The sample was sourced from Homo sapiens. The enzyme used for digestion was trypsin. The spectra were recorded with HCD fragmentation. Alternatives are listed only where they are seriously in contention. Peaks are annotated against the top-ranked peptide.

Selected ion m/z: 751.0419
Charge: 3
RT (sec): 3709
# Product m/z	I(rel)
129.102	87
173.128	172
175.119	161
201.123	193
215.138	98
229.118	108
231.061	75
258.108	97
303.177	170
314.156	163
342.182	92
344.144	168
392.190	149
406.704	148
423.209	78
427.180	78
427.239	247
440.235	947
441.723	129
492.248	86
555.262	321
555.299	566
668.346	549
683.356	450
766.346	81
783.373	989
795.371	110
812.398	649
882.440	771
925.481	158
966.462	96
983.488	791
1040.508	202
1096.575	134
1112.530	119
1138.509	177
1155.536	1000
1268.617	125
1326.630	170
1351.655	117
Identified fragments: y1 +R at 175.119; y2 +Q at 303.177; y3 +H at 440.235; y4 +D at 555.262; y5 +L at 668.346; y6 +D at 783.373; y6^2+ at 392.190; y7 +V at 882.440; y7^2+ at 441.723; y8 +T at 983.488; y8^2+ at 492.248; y9 +L at 1096.575; y11 +DD at 1326.630; b2 +[+43.0058]-NR at 314.156; b3 +L at 427.239; b4 +Q at 555.299; b5 +Q at 683.356; b5^2+ at 342.182; b6 +E at 812.398; b6^2+ at 406.704; b7 +L at 925.481; b8 +D at 1040.508; b9 +D at 1155.536; b10 +L at 1268.617; y3-NH3 at 423.209; y6-NH3 at 766.346; y8-NH3 at 966.462; b6-NH3 at 795.371; b9-NH3 at 1138.509; b11-H2O at 1351.655; internal-TV-CO at 173.128; internal-TV at 201.123; internal-LT at 215.138; internal-LD at 229.118; internal-DD at 231.061; internal-QE at 258.108; internal-LDD at 344.144
Putative IDs:
#1 [+43.0058]-NRLQQELDDLTVDLDHQR	0.99
Modified residues: carbamylation on the N-terminus
Formula: C92H151N31O35
Calculated mass: 2250.0989 Da
Backbone bonds with an ion: 16 of 17
Protein: Myosin-10 (MYH10, P35580)
Location: 1423-1440
Taxon: Homo sapiens
Observed mass: 2250.104 Da
Order not fixed by the main ion series: N1-R2